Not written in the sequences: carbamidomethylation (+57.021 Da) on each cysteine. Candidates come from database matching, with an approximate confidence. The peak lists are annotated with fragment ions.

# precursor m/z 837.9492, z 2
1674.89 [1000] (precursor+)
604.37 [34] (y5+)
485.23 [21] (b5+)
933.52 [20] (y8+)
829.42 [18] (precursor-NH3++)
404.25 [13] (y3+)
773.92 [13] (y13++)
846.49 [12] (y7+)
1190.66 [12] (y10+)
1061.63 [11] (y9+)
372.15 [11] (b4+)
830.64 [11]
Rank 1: GAENLEKSLESLKEK (high)
Modifications: none | Molecular formula: C71H123N19O27 | Calculated monoisotopic mass: 1673.8836 Da | Precursor error: +0.2 ppm | Explained intensity: 99% | Cleavages seen: 8 of 14 | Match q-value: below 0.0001 | Observed mass: 1673.884 Da

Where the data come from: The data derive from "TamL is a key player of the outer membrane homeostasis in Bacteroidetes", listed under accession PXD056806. The sample derives from Flavobacterium johnsoniae. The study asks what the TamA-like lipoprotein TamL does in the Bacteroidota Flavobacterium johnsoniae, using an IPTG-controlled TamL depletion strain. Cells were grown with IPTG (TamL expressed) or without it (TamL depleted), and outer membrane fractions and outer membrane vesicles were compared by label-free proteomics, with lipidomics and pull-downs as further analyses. Experimental condition: medium: CYE medium. enzyme=trypsin. The spectra were recorded on timsTOF Pro.